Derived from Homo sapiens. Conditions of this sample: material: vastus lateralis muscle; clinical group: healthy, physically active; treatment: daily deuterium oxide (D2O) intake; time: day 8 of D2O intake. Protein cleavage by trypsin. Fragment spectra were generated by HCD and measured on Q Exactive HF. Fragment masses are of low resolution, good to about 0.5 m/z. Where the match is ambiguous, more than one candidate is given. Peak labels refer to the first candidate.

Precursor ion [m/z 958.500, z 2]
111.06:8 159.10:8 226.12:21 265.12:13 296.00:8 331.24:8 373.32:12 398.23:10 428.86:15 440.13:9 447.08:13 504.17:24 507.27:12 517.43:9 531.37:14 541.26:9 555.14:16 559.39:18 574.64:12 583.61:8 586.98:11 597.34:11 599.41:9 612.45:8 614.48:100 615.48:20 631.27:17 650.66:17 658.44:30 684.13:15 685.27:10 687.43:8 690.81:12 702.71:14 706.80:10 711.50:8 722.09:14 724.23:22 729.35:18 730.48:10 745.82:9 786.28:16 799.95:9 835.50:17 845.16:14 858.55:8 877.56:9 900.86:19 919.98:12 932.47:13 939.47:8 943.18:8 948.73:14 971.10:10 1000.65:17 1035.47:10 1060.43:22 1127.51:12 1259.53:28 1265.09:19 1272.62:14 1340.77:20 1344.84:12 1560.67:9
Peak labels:
y5	614.48
b5	658.44
y12-NH3	1340.77
y5 M+1	615.48
b6	729.35
b4	559.39
a4	531.37
b3	373.32
y5-NH3	597.34
b6 M+1	730.48
b4-H2O	541.26
y4	517.43
b6-H2O	711.50
immonium W	159.10
b7-H2O	858.55
Peptide: (carb)-TIDWVAFAEIIPQNQK
How sure: 0.40
Lower-ranked matches: something unlisted (prob. 0.60)